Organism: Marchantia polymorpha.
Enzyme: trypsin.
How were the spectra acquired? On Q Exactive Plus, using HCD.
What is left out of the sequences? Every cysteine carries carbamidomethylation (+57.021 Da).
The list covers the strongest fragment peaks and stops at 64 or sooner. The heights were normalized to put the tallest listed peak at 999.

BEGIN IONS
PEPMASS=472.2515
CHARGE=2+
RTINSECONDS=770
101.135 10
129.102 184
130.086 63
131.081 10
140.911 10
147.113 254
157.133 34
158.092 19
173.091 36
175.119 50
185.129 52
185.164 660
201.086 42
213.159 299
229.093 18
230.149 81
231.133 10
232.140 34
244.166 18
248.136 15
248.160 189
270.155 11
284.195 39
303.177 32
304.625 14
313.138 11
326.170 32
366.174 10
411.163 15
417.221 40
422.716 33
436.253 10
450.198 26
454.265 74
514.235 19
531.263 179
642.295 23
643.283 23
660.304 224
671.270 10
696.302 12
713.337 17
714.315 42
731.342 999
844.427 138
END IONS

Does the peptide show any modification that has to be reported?
No modification to report.

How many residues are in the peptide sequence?
Residues: 9.

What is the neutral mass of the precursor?
Subtract 1.00728 from the m/z and multiply the result by 2: 942.488 Da.

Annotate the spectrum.
y1 +R 175.119, y2 +G 232.140, y3 +A 303.177, y4 +N 417.221, y5 +N 531.263, y6 +E 660.304, y7 +A 731.342, y7²⁺ 366.174, y8 +L 844.427, y8²⁺ 422.716, b2 +VL 213.159, b3 +A 284.195, y1-NH3 158.092, y5-NH3 514.235, y6-H2O 642.295, y6-NH3 643.283, y7-H2O 713.337, y7-NH3 714.315, a2 185.164, int(LA-CO) 157.133, int(AE-CO) 173.091, int(LA) 185.129, int(AE) 201.086, int(NN) 229.093

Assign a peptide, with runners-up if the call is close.
VLAENNAGR [secure, 99%]

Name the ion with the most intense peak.
m/z 731.342 represents y7, namely the last 7 residues (AENNAGR), charge 1+.

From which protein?
DnaJ homologue subfamily C GRV2/DNAJC13 N-terminal domain-containing protein (AXG93_857s1430, A0A176WCD4), residues 1693 to 1701 (not unique: other genes encoding it, 1).

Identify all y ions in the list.
y1, y2, y3, y4, y5, y6, y7 and y8.

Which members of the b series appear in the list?
b2 and b3.